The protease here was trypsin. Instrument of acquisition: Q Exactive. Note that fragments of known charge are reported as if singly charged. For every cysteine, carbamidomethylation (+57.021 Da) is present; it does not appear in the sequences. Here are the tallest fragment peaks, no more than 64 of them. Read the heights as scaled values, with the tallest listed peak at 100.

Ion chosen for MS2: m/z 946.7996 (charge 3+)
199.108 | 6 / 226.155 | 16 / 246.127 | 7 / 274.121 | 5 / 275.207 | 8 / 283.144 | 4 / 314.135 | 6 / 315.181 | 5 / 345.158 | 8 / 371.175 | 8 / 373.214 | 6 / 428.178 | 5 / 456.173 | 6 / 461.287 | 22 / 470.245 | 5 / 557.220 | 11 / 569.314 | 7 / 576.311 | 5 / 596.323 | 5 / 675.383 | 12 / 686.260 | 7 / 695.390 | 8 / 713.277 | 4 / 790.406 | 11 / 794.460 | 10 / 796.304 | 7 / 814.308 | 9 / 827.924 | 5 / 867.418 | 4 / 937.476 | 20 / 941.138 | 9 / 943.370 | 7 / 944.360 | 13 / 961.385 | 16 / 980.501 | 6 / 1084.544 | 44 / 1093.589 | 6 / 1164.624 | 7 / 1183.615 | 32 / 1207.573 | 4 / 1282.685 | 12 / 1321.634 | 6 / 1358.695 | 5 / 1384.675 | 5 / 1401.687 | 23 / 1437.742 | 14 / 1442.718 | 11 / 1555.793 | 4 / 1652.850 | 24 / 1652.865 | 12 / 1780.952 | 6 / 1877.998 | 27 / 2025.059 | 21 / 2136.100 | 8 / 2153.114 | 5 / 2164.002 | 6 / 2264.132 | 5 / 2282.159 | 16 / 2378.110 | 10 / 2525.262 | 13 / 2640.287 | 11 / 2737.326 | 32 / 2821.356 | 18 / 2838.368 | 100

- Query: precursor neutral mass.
  (m/z − 1.00728) × 3 = 2837.377 Da.

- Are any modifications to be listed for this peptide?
  None.

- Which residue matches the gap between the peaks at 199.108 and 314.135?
  Delta = 115.027; match: aspartate (D) (residue mass 115.027).

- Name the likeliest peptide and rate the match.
  TPDNEEQFPKPLCVVFFDVDWKK, probability 99%

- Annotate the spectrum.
  199.108  b2
226.155  int. PK
246.127  int. LC-CO
274.121  int. LC
275.207  y2
314.135  b3
315.181  int. WK
371.175  int. PLC
428.178  b4
456.173  int. PDNE
461.287  y3
470.245  int. PLCV
557.220  b5
569.314  int. PLCVV
576.311  y4
596.323  int. PKPLC
675.383  y5
686.260  b6
695.390  int. PKPLCV
713.277  int. PDNEEQ
790.406  y6
796.304  b7-H2O
937.476  y7
943.370  b8-H2O
944.360  b8-NH3
961.385  b8
1084.544  y8
1183.615  y9
1282.685  y10
1442.718  y11
1555.793  y12
1652.850  y13
1780.952  y14
1877.998  y15
2025.059  y16
2136.100  y17-NH3
2153.114  y17
2164.002  b18
2264.132  y18-H2O
2282.159  y18
2378.110  b20
2525.262  y20
2640.287  y21
2737.326  y22
2838.368  precursor